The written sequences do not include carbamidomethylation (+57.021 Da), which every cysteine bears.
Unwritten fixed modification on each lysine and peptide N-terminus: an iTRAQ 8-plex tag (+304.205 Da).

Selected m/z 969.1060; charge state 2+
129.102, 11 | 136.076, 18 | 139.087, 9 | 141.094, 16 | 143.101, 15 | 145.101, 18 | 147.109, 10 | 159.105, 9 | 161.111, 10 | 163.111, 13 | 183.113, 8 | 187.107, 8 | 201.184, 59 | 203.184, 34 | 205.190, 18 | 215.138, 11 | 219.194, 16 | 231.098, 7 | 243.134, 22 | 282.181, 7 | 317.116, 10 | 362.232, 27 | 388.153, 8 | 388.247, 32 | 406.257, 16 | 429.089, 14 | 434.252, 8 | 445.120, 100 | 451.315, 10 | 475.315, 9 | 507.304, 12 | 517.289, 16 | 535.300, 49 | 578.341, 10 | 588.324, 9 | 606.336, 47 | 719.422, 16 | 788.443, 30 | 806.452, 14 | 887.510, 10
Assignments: y1 at 451.315, b1 at 406.257, b2 at 535.300, b3 at 606.336, b4 at 719.422, b5 at 806.452, b2-H2O at 517.289, b3-H2O at 588.324, b5-H2O at 788.443, b6-H2O at 887.510, a2 at 507.304, a3 at 578.341
Peptide candidates:
- TEALSVIELLLK (confidence 99%)
Calculated monoisotopic mass: 1936.2070 Da; Matched intensity: 31%; Source protein: Ecm29 proteasome adaptor and scaffold (Ecpas, A0A8I6A123); Residues: 1824-1835; Residues the ladder does not order: V6-L11

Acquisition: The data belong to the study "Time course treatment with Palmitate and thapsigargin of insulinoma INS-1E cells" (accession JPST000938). Sampled organism(s): Rattus rattus. Sample conditions: material: INS-1E insulinoma cells; strain: INS-1E. The peptides come from proteins digested with trypsin. Acquisition details: instrument LTQ Orbitrap Velos, fragmentation HCD.